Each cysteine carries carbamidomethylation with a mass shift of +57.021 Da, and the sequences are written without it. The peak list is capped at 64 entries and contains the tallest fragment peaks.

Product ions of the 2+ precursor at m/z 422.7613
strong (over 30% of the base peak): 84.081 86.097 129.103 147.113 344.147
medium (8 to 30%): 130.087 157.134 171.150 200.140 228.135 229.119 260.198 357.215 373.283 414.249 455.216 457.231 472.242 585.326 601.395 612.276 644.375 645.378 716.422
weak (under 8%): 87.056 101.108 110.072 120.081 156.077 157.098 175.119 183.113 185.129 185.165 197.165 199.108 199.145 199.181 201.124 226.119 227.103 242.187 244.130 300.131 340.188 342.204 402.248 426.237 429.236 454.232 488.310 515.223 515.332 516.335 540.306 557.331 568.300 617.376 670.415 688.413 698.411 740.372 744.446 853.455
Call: KN(deam)IN(deam)LLK
How sure: 99%
Competing matches: none close
PTMs: deamidation on N2 and deamidation on N4; Formula: C38H69N9O12; Precursor mass error: +1.7 ppm; Intensity explained: 73%; Bonds covered: 6 of 6; Neutral mass: 843.508 Da; Order not shown by the fragments: none
Labelled peaks: immonium K-NH3 (84.081) | immonium L/I (86.097) | a_1+ (101.108) | y_1-H2O+ (129.103) | y_1-NH3+ (130.087) | y_1+ (147.113) | int N(deam)I-CO (201.124) | b_2-H2O+ (226.119) | b_2-NH3+ (227.103) | int N(deam)I (229.119) | y_2-H2O+ (242.187) | b_2+ (244.130) | y_2+ (260.198) | b_3-NH3+ (340.188) | int IN(deam)L (342.204) | int N(deam)IN(deam) (344.147) | b_3+ (357.215) | y_3+ (373.283) | prec-NH3++ (414.249) | b_4-H2O+ (454.232) | b_4-NH3+ (455.216) | int N(deam)IN(deam)L (457.231) | b_4+ (472.242) | y_4+ (488.310) | a_5+ (557.331) | b_5-NH3+ (568.300) | b_5+ (585.326) | y_5+ (601.395) | a_6+ (670.415) | b_6+ (698.411) | y_6+ (716.422)

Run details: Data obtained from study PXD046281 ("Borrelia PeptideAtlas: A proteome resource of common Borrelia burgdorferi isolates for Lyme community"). Source species: Borreliella burgdorferi. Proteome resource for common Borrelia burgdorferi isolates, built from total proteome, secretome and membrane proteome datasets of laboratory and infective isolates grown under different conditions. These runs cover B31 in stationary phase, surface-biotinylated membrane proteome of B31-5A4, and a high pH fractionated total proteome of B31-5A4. Sample details: run type: fraction series; strain: B31-5A4; extract: total proteome, high pH reversed-phase fractionation; fraction: fraction 12.